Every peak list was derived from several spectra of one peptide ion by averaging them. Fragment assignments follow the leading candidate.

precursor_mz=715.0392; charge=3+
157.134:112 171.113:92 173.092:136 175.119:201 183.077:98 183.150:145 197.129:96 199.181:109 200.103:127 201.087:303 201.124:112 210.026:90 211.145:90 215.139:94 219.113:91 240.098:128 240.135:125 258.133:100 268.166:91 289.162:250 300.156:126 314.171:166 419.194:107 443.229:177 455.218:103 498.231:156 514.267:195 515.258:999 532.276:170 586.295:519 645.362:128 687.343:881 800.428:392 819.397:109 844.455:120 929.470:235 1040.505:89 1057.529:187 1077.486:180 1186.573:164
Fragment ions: [(175.119, "y(1) +R"), (289.162, "y(2) +N"), (515.258, "y(4) +PE"), (258.133, "y(4)^2+"), (586.295, "y(5) +A"), (687.343, "y(6) +T"), (800.428, "y(7) +L"), (929.470, "y(8) +E"), (1057.529, "y(9) +Q"), (1186.573, "y(10) +E"), (201.087, "b(2) +EA"), (314.171, "b(3) +I"), (532.276, "b(5) +FA"), (645.362, "b(6) +L"), (844.455, "b(8) +AQ"), (498.231, "y(4)-NH3"), (1040.505, "y(9)-NH3"), (183.077, "b(2)-H2O"), (443.229, "b(4)-H2O"), (514.267, "b(5)-H2O"), (173.092, "a(2)"), (197.129, "internal LT-H2O"), (200.103, "internal AQ"), (215.139, "internal LT"), (219.113, "internal FA")]
Interpretation: EAIFALAQIEQELTAPENR (prob. 99%)
Modified residues: none; Calculated mass: 2142.0957 Da; Intensity explained: 78%; Order taken from the database: E1-A2, F4-A5, A7-Q8, P16-E17

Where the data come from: The sample under study is from Escherichia coli. MS2 fragmentation method: HCD.